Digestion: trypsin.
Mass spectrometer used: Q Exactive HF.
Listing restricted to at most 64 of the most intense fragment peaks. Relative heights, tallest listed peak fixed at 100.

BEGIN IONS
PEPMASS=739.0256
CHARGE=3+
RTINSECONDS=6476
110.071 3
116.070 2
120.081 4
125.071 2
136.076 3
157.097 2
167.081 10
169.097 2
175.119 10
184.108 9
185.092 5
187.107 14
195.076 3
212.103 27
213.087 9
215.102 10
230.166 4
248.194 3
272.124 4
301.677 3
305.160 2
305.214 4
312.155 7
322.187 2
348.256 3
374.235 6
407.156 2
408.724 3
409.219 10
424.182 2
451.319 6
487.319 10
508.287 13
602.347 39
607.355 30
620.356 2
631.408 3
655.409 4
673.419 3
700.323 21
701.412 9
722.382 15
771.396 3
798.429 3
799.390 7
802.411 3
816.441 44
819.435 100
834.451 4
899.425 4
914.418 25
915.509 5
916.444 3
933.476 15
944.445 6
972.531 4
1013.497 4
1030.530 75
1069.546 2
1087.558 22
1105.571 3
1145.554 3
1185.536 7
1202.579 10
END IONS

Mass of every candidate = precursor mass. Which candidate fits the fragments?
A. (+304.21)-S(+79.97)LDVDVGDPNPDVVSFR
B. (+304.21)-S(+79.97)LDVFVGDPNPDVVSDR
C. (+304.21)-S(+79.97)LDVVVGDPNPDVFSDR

It's A: (+304.21)-S(+79.97)LDVDVGDPNPDVVSFR.

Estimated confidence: confident, 99%
Ions assigned: y1 (175.119), y2 (322.187), y3 (409.219), y4 (508.287), y5 (607.355), y6 (722.382), y7 (819.435), y8 (933.476), y9 (1030.530), y10 (1145.554), y11 (1202.579), b3 (700.323), b4 (799.390), b5 (914.418), b8 (1185.536), y2-NH3 (305.160), y7-NH3 (802.411), y8-NH3 (916.444), b2-H3PO4 (487.319), b3-H3PO4 (602.347), b4-H3PO4 (701.412), b5-H3PO4 (816.441), b6-H3PO4 (915.509), b7-H3PO4 (972.531), b8-H3PO4 (1087.558), a4 (771.396), int(VG) (157.097), int(VS-H2O) (169.097), int(PN-CO) (184.108), int(DP-CO) (185.092), int(VS) (187.107), int(PN) (212.103), int(DP) (213.087), int(DV) (215.102), int(DVG) (272.124), int(PDV) (312.155), int(DPNP) (424.182), F immonium (120.081), cleaved tag (305.214)